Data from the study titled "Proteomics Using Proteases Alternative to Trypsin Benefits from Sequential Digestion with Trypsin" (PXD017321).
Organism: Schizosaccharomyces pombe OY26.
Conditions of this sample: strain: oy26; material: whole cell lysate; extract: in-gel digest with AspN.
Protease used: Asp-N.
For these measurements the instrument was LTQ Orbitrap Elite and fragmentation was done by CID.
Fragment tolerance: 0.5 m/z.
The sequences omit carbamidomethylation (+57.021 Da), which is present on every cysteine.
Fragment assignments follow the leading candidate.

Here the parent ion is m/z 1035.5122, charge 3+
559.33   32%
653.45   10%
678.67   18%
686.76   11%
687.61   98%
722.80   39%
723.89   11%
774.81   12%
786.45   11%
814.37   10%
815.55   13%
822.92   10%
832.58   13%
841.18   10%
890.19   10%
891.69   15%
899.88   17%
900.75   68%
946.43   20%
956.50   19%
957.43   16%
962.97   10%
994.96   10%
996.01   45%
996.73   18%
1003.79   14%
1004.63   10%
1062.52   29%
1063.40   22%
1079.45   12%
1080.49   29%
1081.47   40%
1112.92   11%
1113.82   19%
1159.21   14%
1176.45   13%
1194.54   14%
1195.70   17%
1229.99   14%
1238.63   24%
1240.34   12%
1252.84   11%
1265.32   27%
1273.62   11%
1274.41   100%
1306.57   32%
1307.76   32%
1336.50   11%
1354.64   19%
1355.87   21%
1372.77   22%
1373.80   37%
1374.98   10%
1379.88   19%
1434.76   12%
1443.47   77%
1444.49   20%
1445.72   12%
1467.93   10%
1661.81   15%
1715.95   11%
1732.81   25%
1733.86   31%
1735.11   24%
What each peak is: y5 559.33, y7 786.45, y12 1372.77, y16++ 899.88, y17++ 956.50, y21++ 1194.54, b10 1080.49, b12 1306.57, b14++ 774.81, b15 1661.81, b16 1732.81, b23++ 1273.62, y12-H2O 1354.64, y19++ or b10-H2O 1062.52, b12 isotope 1307.76, b16 isotope 1733.86
Potential peptides:
* DVSDGENYTVLLNQLAPELCSRAPLQTT: high
Molecular formula: C132H214N36O48S | Monoisotopic mass: 3103.5132 Da | Bonds covered: 9 of 27 | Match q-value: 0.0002 | Observed mass: 3103.515 Da | Residues whose order the peaks leave open: D1-N7, Y8-V10, N13-Q14, P17-S21, R22-A23, P24-T28